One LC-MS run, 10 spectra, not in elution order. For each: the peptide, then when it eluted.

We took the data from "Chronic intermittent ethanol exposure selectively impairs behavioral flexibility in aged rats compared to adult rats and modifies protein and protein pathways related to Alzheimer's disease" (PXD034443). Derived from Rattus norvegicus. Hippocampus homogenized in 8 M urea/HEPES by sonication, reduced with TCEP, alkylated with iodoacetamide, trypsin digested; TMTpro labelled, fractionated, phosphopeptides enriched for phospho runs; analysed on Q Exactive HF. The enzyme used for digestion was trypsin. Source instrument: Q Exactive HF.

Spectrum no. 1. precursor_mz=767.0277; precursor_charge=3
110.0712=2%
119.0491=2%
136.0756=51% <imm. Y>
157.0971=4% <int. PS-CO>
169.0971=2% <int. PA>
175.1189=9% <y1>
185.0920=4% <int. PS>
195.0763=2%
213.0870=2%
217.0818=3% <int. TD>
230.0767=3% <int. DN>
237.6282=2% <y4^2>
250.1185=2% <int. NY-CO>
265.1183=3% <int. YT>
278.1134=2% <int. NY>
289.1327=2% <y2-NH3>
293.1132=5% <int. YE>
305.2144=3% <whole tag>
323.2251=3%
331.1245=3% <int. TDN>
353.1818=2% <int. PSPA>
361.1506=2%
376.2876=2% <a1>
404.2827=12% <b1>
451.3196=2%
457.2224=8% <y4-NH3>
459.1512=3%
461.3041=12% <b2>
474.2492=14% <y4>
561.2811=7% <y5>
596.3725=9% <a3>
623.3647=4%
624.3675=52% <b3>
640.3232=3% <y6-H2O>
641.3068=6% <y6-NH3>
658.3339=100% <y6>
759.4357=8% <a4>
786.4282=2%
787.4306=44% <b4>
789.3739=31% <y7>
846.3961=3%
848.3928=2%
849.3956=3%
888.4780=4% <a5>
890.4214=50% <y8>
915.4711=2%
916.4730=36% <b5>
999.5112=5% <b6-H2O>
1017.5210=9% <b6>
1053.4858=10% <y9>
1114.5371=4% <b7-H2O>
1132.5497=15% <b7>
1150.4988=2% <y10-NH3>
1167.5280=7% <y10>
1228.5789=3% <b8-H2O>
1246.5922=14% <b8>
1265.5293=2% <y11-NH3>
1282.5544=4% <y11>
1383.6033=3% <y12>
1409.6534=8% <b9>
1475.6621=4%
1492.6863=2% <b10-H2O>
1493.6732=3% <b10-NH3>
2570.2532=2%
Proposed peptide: [+304.2071]-VGYYETDNYTMPSPAMR
Match confidence: 0.99
Recorded at 68.7 min

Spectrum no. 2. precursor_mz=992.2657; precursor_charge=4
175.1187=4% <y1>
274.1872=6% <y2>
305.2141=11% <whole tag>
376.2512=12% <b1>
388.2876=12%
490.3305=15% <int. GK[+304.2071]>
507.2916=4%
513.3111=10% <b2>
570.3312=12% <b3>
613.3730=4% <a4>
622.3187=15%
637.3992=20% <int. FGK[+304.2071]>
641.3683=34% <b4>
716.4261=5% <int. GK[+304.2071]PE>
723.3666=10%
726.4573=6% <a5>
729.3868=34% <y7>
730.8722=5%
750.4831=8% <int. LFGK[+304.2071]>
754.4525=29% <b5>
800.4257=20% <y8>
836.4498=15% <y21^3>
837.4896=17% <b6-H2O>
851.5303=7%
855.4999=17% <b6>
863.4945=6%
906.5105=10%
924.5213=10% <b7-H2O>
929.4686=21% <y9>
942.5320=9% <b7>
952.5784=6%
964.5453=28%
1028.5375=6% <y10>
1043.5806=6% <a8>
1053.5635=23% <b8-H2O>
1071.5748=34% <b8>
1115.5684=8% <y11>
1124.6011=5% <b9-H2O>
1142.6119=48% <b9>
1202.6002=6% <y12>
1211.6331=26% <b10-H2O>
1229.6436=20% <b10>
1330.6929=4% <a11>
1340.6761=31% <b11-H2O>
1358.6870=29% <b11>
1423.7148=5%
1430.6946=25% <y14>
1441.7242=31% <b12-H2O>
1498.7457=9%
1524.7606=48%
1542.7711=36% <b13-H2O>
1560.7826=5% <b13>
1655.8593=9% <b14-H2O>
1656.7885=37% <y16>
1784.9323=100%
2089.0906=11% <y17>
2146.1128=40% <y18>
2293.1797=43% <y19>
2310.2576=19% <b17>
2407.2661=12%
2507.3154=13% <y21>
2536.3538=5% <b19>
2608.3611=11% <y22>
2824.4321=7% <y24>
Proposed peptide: [+304.2071]-AHGALTSEASETTLFGK[+304.2071]PEPMSSVEAPSAAEVR
Match confidence: 0.99
Recorded at 66.3 min

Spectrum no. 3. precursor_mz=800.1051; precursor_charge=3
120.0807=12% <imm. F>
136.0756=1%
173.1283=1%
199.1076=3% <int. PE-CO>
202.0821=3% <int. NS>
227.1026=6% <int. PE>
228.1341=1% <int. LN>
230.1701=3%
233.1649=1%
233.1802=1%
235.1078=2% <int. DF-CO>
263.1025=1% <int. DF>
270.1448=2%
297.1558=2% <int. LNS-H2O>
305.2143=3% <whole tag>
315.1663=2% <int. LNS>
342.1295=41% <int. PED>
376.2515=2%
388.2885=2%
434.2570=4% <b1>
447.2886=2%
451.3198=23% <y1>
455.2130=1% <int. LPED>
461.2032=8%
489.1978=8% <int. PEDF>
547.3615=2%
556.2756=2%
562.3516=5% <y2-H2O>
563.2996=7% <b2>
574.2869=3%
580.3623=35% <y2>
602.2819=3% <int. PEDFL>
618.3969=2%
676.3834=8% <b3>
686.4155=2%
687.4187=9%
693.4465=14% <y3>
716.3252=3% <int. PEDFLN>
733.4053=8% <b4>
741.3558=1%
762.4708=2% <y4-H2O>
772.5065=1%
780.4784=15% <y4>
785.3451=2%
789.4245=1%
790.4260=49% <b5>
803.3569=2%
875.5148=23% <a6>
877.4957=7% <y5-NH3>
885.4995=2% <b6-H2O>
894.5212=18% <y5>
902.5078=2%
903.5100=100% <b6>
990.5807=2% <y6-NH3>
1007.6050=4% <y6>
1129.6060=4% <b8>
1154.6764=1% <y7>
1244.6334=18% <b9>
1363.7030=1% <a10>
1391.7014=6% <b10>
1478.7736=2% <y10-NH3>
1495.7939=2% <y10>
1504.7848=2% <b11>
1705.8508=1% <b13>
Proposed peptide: [+304.2071]-EELGGLPEDFLNSLEK[+304.2071]
Match confidence: 0.99
Recorded at 98.0 min

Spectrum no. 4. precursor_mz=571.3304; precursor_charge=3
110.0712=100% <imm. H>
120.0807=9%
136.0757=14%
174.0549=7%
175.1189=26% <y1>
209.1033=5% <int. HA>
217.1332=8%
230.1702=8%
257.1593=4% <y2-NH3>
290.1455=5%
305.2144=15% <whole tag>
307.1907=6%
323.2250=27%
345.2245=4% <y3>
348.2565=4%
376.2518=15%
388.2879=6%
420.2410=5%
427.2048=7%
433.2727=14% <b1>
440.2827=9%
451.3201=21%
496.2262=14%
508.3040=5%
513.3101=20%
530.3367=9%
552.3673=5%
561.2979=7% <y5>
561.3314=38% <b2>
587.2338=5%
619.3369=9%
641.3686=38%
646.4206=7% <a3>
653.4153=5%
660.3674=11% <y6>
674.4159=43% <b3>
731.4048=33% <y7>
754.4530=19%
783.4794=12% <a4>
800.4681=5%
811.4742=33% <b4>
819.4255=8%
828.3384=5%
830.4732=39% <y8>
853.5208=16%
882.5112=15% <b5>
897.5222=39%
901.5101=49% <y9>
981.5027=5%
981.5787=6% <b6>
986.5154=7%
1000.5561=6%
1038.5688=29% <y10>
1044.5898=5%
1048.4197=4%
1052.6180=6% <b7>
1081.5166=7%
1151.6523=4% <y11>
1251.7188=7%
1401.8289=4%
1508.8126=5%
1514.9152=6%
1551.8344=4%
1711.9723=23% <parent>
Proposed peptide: [+304.2071]-QQIHAVAVSEAVR
Match confidence: 0.99
Recorded at 37.9 min

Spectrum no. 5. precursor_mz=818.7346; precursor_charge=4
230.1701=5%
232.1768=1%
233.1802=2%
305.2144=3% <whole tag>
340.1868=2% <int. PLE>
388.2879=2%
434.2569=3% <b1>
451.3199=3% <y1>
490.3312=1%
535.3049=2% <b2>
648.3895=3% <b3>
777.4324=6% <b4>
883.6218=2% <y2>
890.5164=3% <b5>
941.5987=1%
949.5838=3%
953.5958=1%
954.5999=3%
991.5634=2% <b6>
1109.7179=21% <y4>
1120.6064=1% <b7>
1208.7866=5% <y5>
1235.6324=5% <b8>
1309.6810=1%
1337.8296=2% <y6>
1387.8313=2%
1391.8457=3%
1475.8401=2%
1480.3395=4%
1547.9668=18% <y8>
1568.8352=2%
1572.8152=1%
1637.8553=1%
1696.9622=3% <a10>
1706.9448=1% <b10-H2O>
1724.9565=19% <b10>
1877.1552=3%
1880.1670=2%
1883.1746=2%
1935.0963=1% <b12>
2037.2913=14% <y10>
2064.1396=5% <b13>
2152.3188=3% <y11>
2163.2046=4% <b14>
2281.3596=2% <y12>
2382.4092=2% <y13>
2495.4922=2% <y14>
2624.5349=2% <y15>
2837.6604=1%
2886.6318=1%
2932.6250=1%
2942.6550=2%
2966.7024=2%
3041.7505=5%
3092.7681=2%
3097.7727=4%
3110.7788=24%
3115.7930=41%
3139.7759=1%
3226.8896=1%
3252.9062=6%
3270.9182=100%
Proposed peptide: [+304.2071]-ETIELTEDGK[+304.2071]PLEVPEK[+304.2071]K[+304.2071]
Match confidence: 0.99
Recorded at 63.8 min

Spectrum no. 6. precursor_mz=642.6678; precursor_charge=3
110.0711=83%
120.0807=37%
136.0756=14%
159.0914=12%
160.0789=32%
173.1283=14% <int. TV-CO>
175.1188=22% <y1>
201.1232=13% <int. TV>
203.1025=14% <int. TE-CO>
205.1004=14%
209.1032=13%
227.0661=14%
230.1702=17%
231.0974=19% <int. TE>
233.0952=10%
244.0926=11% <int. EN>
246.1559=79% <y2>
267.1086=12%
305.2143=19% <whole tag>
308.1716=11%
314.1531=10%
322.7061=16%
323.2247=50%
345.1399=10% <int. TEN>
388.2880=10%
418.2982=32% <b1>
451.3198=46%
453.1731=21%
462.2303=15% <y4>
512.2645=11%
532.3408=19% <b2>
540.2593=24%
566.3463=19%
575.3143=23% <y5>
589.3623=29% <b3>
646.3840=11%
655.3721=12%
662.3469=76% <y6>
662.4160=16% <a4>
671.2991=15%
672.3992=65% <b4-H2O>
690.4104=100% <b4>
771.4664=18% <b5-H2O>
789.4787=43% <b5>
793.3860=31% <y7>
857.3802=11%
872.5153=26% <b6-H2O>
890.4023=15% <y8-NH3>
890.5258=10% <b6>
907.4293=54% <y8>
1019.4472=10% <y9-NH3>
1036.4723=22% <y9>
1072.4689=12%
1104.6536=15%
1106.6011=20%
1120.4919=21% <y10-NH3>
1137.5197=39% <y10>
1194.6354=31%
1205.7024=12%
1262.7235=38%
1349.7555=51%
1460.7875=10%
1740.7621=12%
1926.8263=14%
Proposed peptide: [+304.2071]-INGTVTENMSLTDAR
Match confidence: 0.99
Recorded at 60.8 min

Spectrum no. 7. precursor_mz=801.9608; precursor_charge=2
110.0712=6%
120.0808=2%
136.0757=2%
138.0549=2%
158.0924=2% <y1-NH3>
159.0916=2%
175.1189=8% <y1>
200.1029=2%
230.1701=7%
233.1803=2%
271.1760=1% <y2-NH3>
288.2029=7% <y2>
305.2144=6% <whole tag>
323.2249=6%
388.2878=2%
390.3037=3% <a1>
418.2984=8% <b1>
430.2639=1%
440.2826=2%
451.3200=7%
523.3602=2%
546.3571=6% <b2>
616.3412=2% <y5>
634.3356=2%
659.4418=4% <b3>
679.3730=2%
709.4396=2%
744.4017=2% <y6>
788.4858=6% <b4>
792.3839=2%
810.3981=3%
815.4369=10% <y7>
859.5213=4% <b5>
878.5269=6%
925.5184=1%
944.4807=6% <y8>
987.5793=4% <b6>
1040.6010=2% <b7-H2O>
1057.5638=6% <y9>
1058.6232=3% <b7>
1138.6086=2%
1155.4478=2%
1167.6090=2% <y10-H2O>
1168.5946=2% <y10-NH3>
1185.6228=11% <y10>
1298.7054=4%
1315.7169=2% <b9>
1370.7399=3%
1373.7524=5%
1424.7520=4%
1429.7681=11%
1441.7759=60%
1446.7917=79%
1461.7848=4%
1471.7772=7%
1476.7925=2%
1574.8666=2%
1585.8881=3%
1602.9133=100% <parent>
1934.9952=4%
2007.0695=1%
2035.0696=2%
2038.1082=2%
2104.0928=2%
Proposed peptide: [+304.2071]-LQLEAQAQELR
Match confidence: 0.99
Recorded at 60.4 min

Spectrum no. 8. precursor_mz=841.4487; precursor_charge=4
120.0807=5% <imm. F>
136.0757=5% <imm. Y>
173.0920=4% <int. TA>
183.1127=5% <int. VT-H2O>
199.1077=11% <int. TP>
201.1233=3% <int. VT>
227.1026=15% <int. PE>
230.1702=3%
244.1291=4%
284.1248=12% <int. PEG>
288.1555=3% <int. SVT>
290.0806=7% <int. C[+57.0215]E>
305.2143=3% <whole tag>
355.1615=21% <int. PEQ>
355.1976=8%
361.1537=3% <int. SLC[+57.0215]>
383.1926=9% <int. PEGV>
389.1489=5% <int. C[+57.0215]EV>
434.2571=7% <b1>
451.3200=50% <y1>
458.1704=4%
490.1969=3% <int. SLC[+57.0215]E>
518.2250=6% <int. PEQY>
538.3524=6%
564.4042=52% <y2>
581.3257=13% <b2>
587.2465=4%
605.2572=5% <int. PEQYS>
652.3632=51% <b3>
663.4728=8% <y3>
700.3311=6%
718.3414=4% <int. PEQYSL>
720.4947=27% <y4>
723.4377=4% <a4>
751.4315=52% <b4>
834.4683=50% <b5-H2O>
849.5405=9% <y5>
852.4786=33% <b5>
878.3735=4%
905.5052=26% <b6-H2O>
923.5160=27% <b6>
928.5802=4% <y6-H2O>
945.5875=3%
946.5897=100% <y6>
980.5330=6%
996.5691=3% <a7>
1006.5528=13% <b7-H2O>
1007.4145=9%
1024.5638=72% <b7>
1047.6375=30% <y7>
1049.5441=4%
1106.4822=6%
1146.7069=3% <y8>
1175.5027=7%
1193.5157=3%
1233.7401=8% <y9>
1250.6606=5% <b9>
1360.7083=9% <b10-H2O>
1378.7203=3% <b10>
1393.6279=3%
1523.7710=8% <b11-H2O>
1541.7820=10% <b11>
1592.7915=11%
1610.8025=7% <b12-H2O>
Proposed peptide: [+304.2071]-EFAVTATPEQYSLC[+57.0215]EVSVTPEGVIK[+304.2071]
Match confidence: 0.99
Recorded at 91.1 min

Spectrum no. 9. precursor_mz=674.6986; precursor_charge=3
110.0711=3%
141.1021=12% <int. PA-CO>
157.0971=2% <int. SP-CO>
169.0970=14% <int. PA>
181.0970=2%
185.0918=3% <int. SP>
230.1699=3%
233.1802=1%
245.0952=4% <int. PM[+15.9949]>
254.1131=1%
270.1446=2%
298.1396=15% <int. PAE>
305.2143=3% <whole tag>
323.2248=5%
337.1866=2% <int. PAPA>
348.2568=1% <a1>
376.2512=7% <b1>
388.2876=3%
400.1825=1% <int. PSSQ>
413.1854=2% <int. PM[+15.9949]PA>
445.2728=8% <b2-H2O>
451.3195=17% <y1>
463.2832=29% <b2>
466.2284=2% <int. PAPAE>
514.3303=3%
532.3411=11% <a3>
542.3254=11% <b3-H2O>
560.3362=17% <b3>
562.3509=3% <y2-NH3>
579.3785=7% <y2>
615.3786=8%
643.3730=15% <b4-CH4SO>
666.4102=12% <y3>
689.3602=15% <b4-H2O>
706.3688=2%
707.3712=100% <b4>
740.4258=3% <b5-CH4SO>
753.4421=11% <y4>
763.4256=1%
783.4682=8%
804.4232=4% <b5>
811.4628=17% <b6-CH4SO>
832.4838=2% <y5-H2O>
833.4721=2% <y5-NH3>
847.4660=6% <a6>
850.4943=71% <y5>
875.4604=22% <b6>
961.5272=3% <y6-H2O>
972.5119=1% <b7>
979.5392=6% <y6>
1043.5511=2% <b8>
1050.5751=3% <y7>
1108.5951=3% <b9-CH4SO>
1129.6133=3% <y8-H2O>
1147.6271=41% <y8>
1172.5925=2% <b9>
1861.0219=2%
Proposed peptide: [+304.2071]-ASPM[+15.9949]PAPAEPSSQK[+304.2071]
Match confidence: 0.99
Recorded at 36.3 min

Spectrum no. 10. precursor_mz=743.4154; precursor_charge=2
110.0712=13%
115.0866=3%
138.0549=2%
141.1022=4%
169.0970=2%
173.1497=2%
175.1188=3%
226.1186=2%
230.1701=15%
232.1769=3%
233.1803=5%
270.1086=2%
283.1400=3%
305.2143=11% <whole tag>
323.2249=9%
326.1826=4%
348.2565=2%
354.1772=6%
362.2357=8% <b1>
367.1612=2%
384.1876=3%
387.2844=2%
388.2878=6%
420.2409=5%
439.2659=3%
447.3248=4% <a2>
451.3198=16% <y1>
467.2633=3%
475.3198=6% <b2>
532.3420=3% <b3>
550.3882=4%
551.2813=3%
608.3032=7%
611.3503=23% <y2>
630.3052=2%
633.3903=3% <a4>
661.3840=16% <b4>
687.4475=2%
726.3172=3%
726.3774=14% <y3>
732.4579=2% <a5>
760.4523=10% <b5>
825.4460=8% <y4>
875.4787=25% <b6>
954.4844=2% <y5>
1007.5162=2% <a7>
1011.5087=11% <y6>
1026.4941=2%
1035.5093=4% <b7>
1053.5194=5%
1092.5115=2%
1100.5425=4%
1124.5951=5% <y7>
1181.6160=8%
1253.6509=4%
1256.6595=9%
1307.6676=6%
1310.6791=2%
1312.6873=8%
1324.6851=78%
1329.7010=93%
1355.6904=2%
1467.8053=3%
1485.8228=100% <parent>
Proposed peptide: [+304.2071]-GLGEVDC[+57.0215]K[+304.2071]
Match confidence: 0.99
Recorded at 46.7 min